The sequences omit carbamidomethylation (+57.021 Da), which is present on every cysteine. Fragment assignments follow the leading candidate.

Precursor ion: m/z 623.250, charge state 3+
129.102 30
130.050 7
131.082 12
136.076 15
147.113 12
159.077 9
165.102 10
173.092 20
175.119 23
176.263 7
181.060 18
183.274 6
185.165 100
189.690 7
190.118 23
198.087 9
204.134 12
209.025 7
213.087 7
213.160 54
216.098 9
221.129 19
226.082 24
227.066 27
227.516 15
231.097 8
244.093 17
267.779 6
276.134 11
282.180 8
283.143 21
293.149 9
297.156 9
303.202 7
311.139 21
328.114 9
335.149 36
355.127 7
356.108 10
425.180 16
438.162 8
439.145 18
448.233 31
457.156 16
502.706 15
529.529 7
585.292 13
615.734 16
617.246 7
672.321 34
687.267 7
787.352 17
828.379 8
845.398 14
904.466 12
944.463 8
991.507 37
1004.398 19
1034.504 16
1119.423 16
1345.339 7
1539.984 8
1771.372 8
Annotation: 175.12: y1; 335.15: y2; 448.23: y3; 585.29: y4; 293.15: y4 2+; 672.32: y5; 787.35: y6; 1004.40: y8; 502.71: y8 2+; 1119.42: y9; 244.09: b2; 615.73: y10-NH3 2+; 226.08: b2-H2O; 227.07: b2-NH3; 355.13: b3-H2O; 356.11: b3-NH3; 457.16: b4-NH3; 216.10: a2; 617.25: precursor-H2O 3+
Interpretation: QDETFQDGCDSHLCR
Certainty: 0.99
PTMs: only the fixed ones; Chemical formula: C73H110N24O30S2; Share of listed intensity explained: 34%; Source protein: von Willebrand factor (Vwf, F1M957); Protein positions: 2662-2676; Protein's organism: Rattus norvegicus; Measured neutral mass: 1866.728 Da; Order not shown by the fragments: Q1-D2, E3-Q6, G8-C9

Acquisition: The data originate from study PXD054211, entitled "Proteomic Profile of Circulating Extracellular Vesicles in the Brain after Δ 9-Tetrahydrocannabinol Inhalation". The sample is from Rattus norvegicus. Conditions of this sample: strain: Wistar; material: cerebrospinal fluid extracellular vesicles; extract: size-exclusion EV isolation, RIPA lysis, tryptic digest. Proteolytic enzyme: trypsin. Spectra from Q Exactive HF-X.